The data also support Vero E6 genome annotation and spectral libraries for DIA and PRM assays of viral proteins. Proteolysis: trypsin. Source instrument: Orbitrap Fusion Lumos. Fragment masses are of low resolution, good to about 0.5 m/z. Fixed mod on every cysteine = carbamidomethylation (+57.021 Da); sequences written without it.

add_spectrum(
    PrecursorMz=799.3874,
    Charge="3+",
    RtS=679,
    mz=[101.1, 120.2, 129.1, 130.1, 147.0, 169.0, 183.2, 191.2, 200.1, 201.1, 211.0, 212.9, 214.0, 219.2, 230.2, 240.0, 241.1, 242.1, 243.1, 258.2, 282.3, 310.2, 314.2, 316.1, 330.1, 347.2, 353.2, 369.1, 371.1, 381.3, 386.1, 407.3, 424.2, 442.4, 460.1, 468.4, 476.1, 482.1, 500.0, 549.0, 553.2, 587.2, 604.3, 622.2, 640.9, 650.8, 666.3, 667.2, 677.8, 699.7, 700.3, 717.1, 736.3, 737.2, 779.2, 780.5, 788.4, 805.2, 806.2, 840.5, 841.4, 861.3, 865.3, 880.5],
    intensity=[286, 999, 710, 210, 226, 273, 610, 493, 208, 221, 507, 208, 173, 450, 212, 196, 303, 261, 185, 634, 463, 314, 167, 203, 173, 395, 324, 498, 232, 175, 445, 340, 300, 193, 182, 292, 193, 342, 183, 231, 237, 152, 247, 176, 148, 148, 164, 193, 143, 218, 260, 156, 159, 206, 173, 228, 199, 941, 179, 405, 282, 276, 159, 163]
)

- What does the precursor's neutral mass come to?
  Multiplying (m/z − 1.00728) by 3 gives a neutral mass of 2395.140 Da.

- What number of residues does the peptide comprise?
  The peptide is 21 residues long.

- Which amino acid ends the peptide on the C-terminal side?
  Lysine, written K.

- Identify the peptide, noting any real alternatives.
  1. FAQEQIAPLVSTMDENSKMEK: secure

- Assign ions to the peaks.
  120.2 imm(F); 129.1 y1-H2O+; 147.0 y1+; 191.2 a2+; 201.1 b2-H2O+; 219.2 b2+; 330.1 b3-NH3+; 347.2 b3+; 407.3 y3+; 476.1 b4+; 587.2 b5-NH3+; 604.3 b5+; 622.2 y5+; 736.3 y6+; 788.4 b7+; 805.2 y14++; 840.5 y15++; 865.3 y7+

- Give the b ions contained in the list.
  b2, b3, b4, b5 and b7.

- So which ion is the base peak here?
  The ion imm(F) gives the peak at m/z 120.2; it corresponds to the immonium ion of phenylalanine.

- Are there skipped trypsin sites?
  1 missed, following K18.